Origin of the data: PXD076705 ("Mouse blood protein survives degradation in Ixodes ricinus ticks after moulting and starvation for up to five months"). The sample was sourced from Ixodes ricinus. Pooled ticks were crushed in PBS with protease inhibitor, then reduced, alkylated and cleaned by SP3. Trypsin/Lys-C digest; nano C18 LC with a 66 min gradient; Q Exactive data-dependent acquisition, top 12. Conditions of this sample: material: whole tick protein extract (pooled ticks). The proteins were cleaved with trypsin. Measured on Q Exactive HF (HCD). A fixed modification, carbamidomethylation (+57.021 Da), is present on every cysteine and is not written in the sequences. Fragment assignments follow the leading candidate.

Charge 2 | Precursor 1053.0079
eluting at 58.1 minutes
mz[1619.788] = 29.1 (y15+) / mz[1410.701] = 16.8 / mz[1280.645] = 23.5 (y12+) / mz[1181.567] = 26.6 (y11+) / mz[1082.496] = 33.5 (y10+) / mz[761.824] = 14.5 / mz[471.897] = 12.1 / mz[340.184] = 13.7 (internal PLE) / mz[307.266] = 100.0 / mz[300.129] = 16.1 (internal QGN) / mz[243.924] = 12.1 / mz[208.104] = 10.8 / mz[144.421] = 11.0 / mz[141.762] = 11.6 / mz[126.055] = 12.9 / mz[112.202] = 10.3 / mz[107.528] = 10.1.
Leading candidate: DAQGNPLEVVSDSAEFAVEK - tentative